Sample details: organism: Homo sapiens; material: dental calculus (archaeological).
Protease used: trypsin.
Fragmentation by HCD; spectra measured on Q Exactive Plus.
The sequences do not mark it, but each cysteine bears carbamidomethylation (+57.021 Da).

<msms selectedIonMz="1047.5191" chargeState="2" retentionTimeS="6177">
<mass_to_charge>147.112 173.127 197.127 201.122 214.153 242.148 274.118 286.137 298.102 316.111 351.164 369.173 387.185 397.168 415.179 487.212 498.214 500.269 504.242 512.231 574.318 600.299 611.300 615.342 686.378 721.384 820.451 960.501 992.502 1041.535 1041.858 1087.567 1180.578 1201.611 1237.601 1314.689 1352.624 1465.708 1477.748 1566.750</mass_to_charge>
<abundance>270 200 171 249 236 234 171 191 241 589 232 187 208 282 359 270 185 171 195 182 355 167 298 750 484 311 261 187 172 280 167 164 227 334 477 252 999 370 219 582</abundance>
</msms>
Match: EGEVITLDGSTGDVFGQEIK
Reliability: high, 99%
Modified residues: none
Monoisotopic mass: 2093.0164 Da
Precursor mass error: +3.4 ppm
Share of listed intensity explained: 54%
Neutral mass: 2093.024 Da
Order not fixed by the main ion series: E1-E3, S10-T11, G12-D13, G16-I19
Labelled peaks:
147.112	y1
286.137	internal GEV
298.102	b3-H2O
316.111	b3
387.185	a4
397.168	b4-H2O
415.179	b4
500.269	y4-NH3
574.318	y5
611.300	b6-H2O
721.384	y6
820.451	y7
992.502	y9
1180.578	y11
1237.601	y12
1352.624	y13
1465.708	y14
1566.750	y15